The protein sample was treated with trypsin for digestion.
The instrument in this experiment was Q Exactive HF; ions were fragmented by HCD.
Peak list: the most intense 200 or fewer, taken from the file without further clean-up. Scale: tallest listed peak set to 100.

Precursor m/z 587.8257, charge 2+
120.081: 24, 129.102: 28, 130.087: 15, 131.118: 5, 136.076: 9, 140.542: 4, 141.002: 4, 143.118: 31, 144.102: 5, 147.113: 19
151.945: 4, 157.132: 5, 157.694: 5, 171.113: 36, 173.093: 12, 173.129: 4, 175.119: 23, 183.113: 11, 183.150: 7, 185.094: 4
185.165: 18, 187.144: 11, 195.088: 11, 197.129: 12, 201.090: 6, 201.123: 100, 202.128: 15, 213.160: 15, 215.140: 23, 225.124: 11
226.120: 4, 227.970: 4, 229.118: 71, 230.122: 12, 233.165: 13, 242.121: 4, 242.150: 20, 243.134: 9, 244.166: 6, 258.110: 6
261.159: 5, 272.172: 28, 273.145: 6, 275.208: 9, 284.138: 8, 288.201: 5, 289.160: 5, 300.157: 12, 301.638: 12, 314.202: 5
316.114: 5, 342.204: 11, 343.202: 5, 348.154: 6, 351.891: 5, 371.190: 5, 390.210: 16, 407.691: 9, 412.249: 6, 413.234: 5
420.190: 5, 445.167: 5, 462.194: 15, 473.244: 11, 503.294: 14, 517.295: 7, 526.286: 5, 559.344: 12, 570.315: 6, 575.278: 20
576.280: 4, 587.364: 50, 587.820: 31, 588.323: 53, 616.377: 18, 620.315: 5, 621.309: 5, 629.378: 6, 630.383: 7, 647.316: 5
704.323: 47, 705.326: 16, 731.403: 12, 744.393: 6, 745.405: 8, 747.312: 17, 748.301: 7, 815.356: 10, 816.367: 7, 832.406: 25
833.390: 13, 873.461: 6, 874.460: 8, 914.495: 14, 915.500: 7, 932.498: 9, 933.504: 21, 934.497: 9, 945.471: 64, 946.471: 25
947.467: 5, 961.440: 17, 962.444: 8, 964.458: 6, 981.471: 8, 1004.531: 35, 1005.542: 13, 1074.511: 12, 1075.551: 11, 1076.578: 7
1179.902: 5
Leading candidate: VAATTDLITGGR
Confidence: 99%
Alternative assignments: none in contention
PTMs: none; Chemical formula: C49H87N15O18; Precursor mass error: +1.3 ppm; Bond coverage: 9 of 11; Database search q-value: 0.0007; Observed mass: 1173.637 Da; Residues whose order the peaks leave open: V1-A2
Ion assignments: [(143.12, "a2"), (171.11, "b2"), (175.12, "y1"), (242.15, "b3"), (289.16, "y3"), (343.20, "b4"), (390.21, "y4"), (503.29, "y5"), (616.38, "y6"), (731.40, "y7"), (933.50, "y9"), (1004.53, "y10"), (1005.54, "y10 13C")]